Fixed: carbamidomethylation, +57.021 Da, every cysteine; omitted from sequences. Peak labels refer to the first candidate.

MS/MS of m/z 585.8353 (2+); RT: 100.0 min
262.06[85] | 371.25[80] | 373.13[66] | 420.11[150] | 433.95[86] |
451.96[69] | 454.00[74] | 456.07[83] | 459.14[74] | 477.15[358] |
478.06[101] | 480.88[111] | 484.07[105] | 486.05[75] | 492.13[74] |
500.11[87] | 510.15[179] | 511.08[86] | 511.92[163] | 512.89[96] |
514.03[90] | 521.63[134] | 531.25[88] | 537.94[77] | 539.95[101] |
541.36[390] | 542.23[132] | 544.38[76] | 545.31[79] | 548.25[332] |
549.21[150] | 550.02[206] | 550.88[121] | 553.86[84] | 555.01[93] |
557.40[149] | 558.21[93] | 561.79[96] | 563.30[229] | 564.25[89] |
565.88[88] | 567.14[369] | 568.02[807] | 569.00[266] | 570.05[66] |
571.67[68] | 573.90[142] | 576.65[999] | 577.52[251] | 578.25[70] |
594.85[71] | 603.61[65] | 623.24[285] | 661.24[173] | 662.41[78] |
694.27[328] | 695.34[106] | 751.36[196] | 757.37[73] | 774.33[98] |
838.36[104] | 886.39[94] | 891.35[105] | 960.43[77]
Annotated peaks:
* 262.06 = y2 +SR
* 420.11 = y4 +SA
* 477.15 = y5 +G
* 548.25 = y6 +A
* 661.24 = y7 +L
* 774.33 = y8 +L
* 960.43 = y9 +W
* 480.88 = y9^2
* 510.15 = b4
* 623.24 = b5 +L
* 694.27 = b6 +A
* 751.36 = b7 +G
* 838.36 = b8 +S
* 459.14 = y5-18
* 757.37 = y8-17
* 492.13 = b4-18
* 891.35 = b9-18
* 576.65 = prec-18^2
* 478.06 = y5 isotope
* 549.21 = y6 isotope
* 662.41 = y7 isotope
* 695.34 = b6 isotope
Best hit: (+26)-ALWLLAGSASR
Chance of being right: 85%
Alternative assignments: another sequence or form 15%
Modifications: an acetaldehyde adduct on the N-terminus
Monoisotopic mass: 1169.6557 Da
Mass error: +0.3 ppm
Share of listed intensity explained: 42%
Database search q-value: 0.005
Protein match: tRNA-modifying protein YgfZ (ygfZ, P0ADE8)
Observed mass: 1169.656 Da

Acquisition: Source species: Escherichia coli. The sample: method: C18 nanoLC, Orbitrap Fusion Lumos, positive mode, DDA CID. The sample was digested using trypsin. Fragmentation mode: CID. Fragment m/z values are accurate only to about 0.5.